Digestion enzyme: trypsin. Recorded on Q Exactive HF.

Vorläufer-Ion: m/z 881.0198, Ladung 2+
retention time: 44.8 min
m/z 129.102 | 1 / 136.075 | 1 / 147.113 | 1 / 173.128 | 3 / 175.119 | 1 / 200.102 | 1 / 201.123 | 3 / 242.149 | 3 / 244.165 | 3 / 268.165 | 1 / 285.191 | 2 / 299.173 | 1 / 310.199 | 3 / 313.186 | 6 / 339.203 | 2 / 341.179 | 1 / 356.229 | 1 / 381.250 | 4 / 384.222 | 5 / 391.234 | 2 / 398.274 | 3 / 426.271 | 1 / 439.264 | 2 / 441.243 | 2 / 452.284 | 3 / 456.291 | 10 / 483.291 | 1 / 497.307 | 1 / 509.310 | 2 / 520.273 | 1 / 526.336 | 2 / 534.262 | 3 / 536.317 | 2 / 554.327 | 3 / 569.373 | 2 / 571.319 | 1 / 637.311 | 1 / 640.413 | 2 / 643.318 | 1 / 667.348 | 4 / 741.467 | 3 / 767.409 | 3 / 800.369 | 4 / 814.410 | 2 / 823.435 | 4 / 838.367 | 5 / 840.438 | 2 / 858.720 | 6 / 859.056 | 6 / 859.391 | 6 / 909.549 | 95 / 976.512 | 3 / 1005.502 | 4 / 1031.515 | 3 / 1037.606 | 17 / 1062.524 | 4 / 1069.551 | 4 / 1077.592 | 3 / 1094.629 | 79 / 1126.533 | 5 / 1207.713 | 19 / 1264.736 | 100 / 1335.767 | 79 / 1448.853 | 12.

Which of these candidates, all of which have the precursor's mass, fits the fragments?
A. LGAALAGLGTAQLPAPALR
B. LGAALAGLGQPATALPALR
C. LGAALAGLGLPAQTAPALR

The answer is B.

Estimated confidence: 0.99
Peak identities: 175.119 y1 | 200.102 int GAA | 242.149 b3 | 285.191 a4 | 313.186 b4 | 341.179 int PATA | 398.274 a5 | 426.271 b5 | 439.264 y4-NH3 | 456.291 y4 | 497.307 b6 | 526.336 a7 | 536.317 b7-H2O | 554.327 b7 | 569.373 y5 | 640.413 y6 | 741.467 y7 | 909.549 y9 | 1037.606 y10 | 1077.592 y11-NH3 | 1094.629 y11 | 1207.713 y12 | 1264.736 y13 | 1335.767 y14 | 1448.853 y15